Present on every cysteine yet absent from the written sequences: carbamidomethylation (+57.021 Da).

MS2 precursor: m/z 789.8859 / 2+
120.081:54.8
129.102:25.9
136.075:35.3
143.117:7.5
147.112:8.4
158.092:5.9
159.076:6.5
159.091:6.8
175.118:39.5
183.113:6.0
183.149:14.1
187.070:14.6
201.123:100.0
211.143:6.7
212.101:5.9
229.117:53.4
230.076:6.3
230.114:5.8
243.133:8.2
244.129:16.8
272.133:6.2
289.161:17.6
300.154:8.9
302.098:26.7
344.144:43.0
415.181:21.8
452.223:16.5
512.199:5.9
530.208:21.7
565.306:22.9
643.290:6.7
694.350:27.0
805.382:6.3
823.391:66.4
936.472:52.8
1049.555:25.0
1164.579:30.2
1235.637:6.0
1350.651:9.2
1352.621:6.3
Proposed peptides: {"DLDADLIEELYNR": "99%"}
PTMs: none; Molecular formula: C68H107N17O26; Backbone bonds with an ion: 11 of 12; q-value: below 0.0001; Source protein: TauD/TfdA-like domain-containing protein (PHATRDRAFT_49639, B7GBB0); Residues: 221-233; Taxon: Phaeodactylum tricornutum; Measured neutral mass: 1577.757 Da
Fragment annotation:
120.081:54.8 unknown
129.102:25.9 unknown
136.075:35.3 imm. Y
143.117:7.5 unknown
147.112:8.4 unknown
158.092:5.9 y1-NH3
159.076:6.5 internal DA-CO
159.091:6.8 unknown
175.118:39.5 y1
183.113:6.0 unknown
183.149:14.1 unknown
187.070:14.6 internal DA
201.123:100.0 a2
211.143:6.7 unknown
212.101:5.9 unknown
229.117:53.4 b2
230.076:6.3 unknown
230.114:5.8 unknown
243.133:8.2 internal IE
244.129:16.8 unknown
272.133:6.2 y2-NH3
289.161:17.6 y2
300.154:8.9 internal LDA
302.098:26.7 internal DAD
344.144:43.0 b3
415.181:21.8 b4
452.223:16.5 y3
512.199:5.9 b5-H2O
530.208:21.7 b5
565.306:22.9 y4
643.290:6.7 b6
694.350:27.0 y5
805.382:6.3 y6-H2O
823.391:66.4 y6
936.472:52.8 y7
1049.555:25.0 y8
1164.579:30.2 y9
1235.637:6.0 unknown
1350.651:9.2 y11
1352.621:6.3 unknown

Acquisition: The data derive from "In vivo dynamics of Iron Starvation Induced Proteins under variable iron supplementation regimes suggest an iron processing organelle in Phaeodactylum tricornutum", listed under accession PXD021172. Origin (species): Phaeodactylum tricornutum. Experimental condition: material: cells. The protease used was trypsin. These spectra were measured on Q Exactive Plus.